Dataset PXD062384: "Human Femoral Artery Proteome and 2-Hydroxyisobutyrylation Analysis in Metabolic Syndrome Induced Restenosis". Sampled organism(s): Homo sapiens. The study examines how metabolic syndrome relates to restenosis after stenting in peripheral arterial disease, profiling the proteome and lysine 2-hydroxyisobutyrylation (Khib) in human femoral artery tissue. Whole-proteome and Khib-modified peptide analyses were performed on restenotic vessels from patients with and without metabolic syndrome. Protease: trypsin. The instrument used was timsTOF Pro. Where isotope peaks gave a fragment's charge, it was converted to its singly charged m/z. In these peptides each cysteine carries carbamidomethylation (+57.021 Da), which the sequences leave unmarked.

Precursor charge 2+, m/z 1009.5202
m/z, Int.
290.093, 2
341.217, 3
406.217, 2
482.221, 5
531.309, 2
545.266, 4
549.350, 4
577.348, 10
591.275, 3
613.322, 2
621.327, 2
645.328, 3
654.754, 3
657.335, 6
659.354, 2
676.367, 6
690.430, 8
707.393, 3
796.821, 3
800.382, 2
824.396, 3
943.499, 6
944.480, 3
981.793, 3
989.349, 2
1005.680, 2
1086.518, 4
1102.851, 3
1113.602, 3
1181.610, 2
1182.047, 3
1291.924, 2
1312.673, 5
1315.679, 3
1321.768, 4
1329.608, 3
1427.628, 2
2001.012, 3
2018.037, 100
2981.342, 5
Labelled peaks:
2018.04: p
577.35: b5
690.43: b6
482.22: y3
549.35: a5
824.40: y7
Leading candidate: HLLNVINENFGTLAFCR (0.90)
Modifications: only the fixed ones | Monoisotopic mass: 2017.0204 Da | Error: +2.7 ppm | Matched intensity: 55% | Bonds covered: 4 of 16 | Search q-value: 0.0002 | Observed mass: 2017.026 Da | Stretches of unproven order: H1-V5, N7-F10, G11-A14, F15-R17